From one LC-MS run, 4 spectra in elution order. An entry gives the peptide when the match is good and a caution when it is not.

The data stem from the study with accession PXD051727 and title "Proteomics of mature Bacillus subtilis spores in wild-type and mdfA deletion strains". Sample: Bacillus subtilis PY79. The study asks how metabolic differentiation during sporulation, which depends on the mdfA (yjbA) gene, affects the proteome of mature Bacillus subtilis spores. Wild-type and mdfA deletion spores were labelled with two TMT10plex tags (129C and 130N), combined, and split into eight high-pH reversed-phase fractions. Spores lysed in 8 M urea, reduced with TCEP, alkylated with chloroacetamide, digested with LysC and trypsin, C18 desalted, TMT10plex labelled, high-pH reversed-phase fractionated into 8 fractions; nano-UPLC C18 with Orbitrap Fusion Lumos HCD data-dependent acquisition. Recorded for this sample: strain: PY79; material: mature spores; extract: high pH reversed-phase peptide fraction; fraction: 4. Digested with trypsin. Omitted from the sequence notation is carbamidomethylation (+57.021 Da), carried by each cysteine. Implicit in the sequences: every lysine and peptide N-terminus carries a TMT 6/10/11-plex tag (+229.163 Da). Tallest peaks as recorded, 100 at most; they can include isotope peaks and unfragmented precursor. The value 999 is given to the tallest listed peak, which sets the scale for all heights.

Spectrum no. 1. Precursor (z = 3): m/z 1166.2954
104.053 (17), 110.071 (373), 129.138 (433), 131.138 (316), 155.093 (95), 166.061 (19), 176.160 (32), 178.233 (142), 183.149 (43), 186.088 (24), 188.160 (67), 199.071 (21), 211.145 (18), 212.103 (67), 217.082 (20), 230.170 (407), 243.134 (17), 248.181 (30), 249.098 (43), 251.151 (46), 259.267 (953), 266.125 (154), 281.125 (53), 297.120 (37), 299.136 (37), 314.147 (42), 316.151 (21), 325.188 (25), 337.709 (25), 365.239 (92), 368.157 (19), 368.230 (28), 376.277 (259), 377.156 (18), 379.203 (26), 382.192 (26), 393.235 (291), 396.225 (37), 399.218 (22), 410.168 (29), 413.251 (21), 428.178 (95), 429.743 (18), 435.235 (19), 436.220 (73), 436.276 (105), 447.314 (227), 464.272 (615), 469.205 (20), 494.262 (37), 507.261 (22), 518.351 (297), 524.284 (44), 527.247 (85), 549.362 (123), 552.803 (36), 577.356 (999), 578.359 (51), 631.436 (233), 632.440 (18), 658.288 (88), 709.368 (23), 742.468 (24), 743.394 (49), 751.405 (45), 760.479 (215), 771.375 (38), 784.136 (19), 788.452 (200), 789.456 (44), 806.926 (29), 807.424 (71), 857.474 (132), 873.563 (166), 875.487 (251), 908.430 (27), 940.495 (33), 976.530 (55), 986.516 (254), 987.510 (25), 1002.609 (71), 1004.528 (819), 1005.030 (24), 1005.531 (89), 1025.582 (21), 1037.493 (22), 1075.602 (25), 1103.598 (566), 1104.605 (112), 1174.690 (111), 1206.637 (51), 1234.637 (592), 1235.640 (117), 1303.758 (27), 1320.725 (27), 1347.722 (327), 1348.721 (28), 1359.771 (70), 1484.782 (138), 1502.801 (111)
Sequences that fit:
* YALPNSEVMIHQPLGGAQGQATEIEIAAK isolated at M+2	high, 95%
Chemical formula: C149[13C]8H254N38[15N]2O47S
Monoisotopic mass: 3493.8645 Da
Explained intensity: 82%
Bonds covered: 21 of 28
From protein: ATP-dependent Clp protease proteolytic subunit (clpP, P80244)
Labelled peaks:
* 577.356 = b3
* 1004.528 = b7
* 464.272 = b2
* 1234.637 = b9
* 1103.598 = b8
* 129.138 = reporter ion
* 230.170 = whole tag
* 110.071 = H immonium
* 1347.722 = b10
* 131.138 = reporter ion
* 518.351 = y3
* 393.235 = b1
* 376.277 = y1
* 986.516 = b7-H2O
* 875.487 = b6
* 631.436 = y4
* 447.314 = y2
* 760.479 = y5
* 788.452 = b5
* 873.563 = y6
* 266.125 = internal HQ
* 1484.782 = b11
* 857.474 = b6-H2O
* 549.362 = a3
* 1235.640 = b9 isotope
* 1104.605 = b8 isotope
* 1174.690 = y9
* 436.276 = a2
* 428.178 = internal PNSE
* 365.239 = a1
* 1005.531 = b7 isotope
* 658.288 = internal PNSEVM
* 527.247 = internal PNSEV
* 1002.609 = y7
* 807.424 = b12++ isotope
* 1359.771 = y11
* 212.103 = internal PN
* 976.530 = a7
* 281.125 = internal PNS-H2O
* 578.359 = b3 isotope
* 1206.637 = a9
* 251.151 = internal IH
* 789.456 = b5 isotope
* 524.284 = internal PLGGAQ
* 183.149 = internal LP-CO
* 314.147 = internal QGQ
* 299.136 = internal PNS
* 396.225 = internal ALPN
* 940.495 = b15++
* 806.926 = b12++
* 1348.721 = b10 isotope
* 382.192 = internal MIH
* 325.188 = internal LPN
* 1075.602 = a8
* 742.468 = y5-H2O
* 186.088 = internal QG
* 316.151 = internal SEV
* 199.071 = internal SE-H2O
* 217.082 = internal SE
* 211.145 = internal LP
* 632.440 = y4 isotope
* 104.053 = M immonium
* 243.134 = internal EI

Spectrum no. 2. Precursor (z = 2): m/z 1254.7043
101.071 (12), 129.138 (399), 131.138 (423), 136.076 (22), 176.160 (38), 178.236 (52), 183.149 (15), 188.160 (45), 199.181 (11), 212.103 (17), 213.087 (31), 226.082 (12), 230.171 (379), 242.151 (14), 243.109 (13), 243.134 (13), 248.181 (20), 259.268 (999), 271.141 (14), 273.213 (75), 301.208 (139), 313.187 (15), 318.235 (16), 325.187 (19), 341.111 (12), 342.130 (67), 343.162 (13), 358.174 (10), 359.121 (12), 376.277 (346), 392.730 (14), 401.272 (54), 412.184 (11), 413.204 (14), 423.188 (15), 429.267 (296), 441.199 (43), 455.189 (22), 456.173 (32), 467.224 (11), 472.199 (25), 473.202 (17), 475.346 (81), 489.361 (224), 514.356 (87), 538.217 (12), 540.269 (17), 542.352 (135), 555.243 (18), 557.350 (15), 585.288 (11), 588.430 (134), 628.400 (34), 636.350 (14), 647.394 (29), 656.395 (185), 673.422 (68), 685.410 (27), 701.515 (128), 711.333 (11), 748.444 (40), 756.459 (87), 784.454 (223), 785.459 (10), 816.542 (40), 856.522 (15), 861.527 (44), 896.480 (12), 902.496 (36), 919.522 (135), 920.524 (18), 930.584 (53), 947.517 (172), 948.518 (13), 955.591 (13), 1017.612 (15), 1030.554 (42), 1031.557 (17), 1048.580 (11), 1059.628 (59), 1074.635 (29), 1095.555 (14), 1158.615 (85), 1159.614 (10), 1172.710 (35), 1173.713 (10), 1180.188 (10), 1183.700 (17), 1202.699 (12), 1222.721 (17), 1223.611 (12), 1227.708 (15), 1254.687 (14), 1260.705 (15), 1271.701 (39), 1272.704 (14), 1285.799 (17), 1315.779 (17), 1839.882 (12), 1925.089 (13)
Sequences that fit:
* AQLNQYM(ox)QLIENDIVLK isolated at M+1	very high, 98%
Chemical formula: C106[13C]8H189N25[15N]2O33S
Monoisotopic mass: 2506.3871 Da
Explained intensity: 65%
Bonds covered: 15 of 16
From protein: NADH dehydrogenase (ahpF, P42974)
Labelled peaks:
* 131.138 = reporter ion
* 129.138 = reporter ion
* 230.171 = whole tag
* 376.277 = y1
* 429.267 = b2
* 489.361 = y2
* 784.454 = b5
* 656.395 = b4
* 947.517 = b6
* 301.208 = b1
* 542.352 = b3
* 919.522 = a6
* 588.430 = y3
* 701.515 = y4
* 514.356 = a3
* 756.459 = a5
* 1158.615 = b8-CH4SO
* 273.213 = a1
* 1059.628 = y7
* 401.272 = a2
* 930.584 = y6
* 1030.554 = b7-CH4SO
* 816.542 = y5
* 1271.701 = b9-CH4SO
* 1172.710 = y8
* 628.400 = a4
* 136.076 = Y immonium
* 920.524 = a6 isotope
* 1285.799 = y9
* 1031.557 = b7-CH4SO isotope
* 242.151 = internal QL
* 1272.704 = b9-CH4SO isotope
* 948.518 = b6 isotope
* 243.134 = internal IE
* 343.162 = internal NDI
* 243.109 = internal NQ
* 359.121 = internal END
* 101.071 = Q immonium
* 341.111 = internal END-H2O
* 785.459 = b5 isotope
* 1159.614 = b8-CH4SO isotope
* 1173.713 = y8 isotope

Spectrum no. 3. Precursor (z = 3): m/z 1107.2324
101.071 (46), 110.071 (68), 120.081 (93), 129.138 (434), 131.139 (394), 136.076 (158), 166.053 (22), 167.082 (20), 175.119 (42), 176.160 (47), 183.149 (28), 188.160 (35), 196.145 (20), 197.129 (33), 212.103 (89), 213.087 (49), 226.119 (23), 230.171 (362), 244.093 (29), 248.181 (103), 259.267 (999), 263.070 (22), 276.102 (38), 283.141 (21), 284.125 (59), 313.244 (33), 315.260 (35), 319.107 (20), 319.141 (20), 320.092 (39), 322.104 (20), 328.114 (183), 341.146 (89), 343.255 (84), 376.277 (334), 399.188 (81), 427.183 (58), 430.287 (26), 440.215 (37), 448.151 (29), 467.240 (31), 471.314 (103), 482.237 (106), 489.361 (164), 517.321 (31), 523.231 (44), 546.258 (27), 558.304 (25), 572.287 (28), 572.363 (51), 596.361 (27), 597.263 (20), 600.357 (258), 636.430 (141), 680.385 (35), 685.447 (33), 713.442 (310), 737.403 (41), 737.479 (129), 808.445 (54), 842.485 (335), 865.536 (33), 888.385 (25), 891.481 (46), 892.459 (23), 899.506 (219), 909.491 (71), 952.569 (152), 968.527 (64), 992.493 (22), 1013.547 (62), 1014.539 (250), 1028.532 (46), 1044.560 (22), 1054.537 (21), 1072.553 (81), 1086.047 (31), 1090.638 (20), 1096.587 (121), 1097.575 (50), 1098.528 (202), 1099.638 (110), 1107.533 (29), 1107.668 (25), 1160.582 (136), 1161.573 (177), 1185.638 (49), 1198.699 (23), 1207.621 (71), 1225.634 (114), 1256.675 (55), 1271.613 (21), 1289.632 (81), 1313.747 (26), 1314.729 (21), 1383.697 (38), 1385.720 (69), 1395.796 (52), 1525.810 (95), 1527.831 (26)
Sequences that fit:
* LQELEGN(deam)M(ox)QIAASYPDDVFSQTFLK	moderate, 70%
* LQELEGNM(ox)Q(deam)IAASYPDDVFSQTFLK	very low, 25%
From protein: Spore coat protein S (cotS, P46914)
Labelled peaks (best match):
* 129.138 = reporter ion
* 131.139 = reporter ion
* 230.171 = whole tag
* 842.485 = b5
* 376.277 = y1
* 713.442 = b4
* 600.357 = b3
* 1014.539 = b7
* 899.506 = b6
* 328.114 = internal PDD
* 1161.573 = b8
* 489.361 = y2
* 136.076 = Y immonium
* 952.569 = y6
* 636.430 = y3
* 737.479 = y4
* 1225.634 = b9-CH4SO
* 1099.638 = y7
* 471.314 = b2
* 1525.810 = y11
* 120.081 = F immonium
* 343.255 = b1
* 1289.632 = b9
* 427.183 = internal PDDV
* 572.363 = a3
* 1097.575 = b8-CH4SO
* 213.087 = internal PD
* 101.071 = Q immonium
* 320.092 = internal GN(deam)M(ox)
* 276.102 = internal M(ox)Q
* 315.260 = a1
* 685.447 = a4
* 865.536 = y5
* 448.151 = internal GN(deam)M(ox)Q
* 1198.699 = y8
* 263.070 = internal N(deam)M(ox)
* 1271.613 = b9-H2O

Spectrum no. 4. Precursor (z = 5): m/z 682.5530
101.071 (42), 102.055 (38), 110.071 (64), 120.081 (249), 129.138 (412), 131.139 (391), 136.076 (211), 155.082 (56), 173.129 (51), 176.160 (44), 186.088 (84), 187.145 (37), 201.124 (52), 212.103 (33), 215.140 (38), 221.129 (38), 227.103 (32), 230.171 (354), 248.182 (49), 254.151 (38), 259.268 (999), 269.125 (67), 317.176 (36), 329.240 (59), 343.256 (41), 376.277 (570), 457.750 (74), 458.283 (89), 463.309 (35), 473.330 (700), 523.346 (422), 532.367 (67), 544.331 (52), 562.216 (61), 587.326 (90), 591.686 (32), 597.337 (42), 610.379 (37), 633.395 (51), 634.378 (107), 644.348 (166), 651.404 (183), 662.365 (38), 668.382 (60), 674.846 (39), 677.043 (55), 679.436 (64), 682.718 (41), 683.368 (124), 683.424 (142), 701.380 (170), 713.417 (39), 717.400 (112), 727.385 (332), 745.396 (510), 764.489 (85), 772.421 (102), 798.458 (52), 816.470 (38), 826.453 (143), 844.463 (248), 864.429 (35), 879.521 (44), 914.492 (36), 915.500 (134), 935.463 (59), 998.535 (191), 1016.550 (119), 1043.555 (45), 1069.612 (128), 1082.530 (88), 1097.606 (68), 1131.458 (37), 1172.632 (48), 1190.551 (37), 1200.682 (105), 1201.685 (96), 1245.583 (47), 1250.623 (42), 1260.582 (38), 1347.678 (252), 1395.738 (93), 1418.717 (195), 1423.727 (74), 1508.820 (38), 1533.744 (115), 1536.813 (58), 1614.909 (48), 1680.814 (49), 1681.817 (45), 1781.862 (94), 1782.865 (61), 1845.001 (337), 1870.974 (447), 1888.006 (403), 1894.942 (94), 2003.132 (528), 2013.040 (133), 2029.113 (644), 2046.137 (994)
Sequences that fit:
* VEEGTVATVGQTIITFDAPGYEDLQFK and a sodium ion in place of a proton (+21.982 Da), position not fixed by the fragments	high, 90%
From protein: Dihydrolipoyllysine-residue acetyltransferase component of pyruvate dehydrogenase complex (pdhC, P21883)
Labelled peaks:
* 376.277 = y1
* 745.396 = b5
* 523.346 = y2
* 129.138 = reporter ion
* 131.139 = reporter ion
* 230.171 = whole tag
* 727.385 = b5-H2O
* 1347.678 = y9
* 120.081 = F immonium
* 844.463 = b6
* 136.076 = Y immonium
* 1418.717 = y10
* 998.535 = b8-H2O
* 651.404 = y3
* 644.348 = b4
* 826.453 = b6-H2O
* 915.500 = b7
* 1016.550 = b8
* 1533.744 = y11
* 717.400 = a5
* 634.378 = y3-NH3
* 1781.862 = y13
* 1894.942 = y14
* 587.326 = b3
* 458.283 = b2
* 764.489 = y4
* 1097.606 = b9-H2O
* 1782.865 = y13 isotope
* 329.240 = b1
* 633.395 = y3-H2O
* 1680.814 = y12
* 1172.632 = b10
* 1681.817 = y12 isotope
* 879.521 = y5
* 1250.623 = y8
* 101.071 = Q immonium
* 816.470 = a6
* 102.055 = E immonium